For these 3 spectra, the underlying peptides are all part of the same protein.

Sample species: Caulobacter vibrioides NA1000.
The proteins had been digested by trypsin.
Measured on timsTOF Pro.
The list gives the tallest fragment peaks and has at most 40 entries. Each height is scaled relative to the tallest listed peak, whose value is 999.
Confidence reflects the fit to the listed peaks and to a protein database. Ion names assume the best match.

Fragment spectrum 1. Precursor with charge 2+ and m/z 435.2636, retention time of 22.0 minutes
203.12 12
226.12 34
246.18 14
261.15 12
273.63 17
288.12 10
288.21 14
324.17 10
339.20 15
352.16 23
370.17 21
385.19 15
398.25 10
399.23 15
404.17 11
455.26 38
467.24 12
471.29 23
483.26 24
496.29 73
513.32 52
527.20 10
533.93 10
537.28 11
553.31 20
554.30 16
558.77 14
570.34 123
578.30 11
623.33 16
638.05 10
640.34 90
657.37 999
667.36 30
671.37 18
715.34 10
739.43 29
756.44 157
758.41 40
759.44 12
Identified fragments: 288.21 [y(2)], 339.20 [b(4)-H2O], 370.17 [internal-SGPQ], 398.25 [y(3)-H2O], 399.23 [y(3)-NH3], 496.29 [y(4)-NH3], 513.32 [y(4)], 553.31 [y(5)-NH3], 570.34 [y(5)], 640.34 [y(6)-NH3], 657.37 [y(6)], 756.44 [y(7)]
Peptide matches:
1) IVSGPQIR, secure, 99%

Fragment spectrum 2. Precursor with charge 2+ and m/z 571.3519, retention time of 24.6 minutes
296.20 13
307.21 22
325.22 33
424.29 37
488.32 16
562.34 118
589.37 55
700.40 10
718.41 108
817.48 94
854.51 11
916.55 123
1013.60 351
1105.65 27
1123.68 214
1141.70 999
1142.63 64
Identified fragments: 296.20 [internal-PVV], 307.21 [b(3)-H2O], 325.22 [b(3)], 424.29 [b(4)], 488.32 [y(4)], 562.34 [parent-H2O^2], 589.37 [y(5)], 700.40 [y(6)-H2O], 718.41 [y(6)], 817.48 [y(7)], 854.51 [b(8)], 916.55 [y(8)], 1013.60 [y(9)], 1141.70 [parent]
Peptide matches:
1) KPVVETTVLR, secure, 99%

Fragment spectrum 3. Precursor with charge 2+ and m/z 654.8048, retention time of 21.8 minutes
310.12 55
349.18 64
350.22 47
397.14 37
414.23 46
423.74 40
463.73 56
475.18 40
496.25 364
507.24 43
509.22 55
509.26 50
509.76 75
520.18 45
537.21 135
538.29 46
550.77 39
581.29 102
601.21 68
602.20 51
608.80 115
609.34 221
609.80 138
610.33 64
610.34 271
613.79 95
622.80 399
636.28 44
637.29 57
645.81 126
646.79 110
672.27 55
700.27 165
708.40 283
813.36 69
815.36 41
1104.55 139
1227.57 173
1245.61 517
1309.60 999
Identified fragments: 310.12 [internal-GDH], 349.18 [y(3)], 350.22 [internal-HVI], 414.23 [y(7)-H2O^2], 496.25 [y(4)], 509.26 [y(9)^2], 581.29 [y(11)^2], 601.21 [b(6)], 609.34 [y(5)], 622.80 [parent-CH4SO^2], 636.28 [b(7)-CH4SO], 645.81 [parent-H2O^2], 700.27 [b(7)], 708.40 [y(6)], 813.36 [b(8)], 1104.55 [y(10)]
Peptide matches:
1) M[+15.9949]GSGDHVIFSSR, secure, 99%

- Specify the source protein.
  Metal-dependent hydrolase (CCNA_02012, A0A0H3C8R5).

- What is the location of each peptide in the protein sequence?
  MGSGDHVIFSSR (325-336), IVSGPQIR (482-489), KPVVETTVLR (549-558).

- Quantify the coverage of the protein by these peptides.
  5%, that is 30 of 559 residues.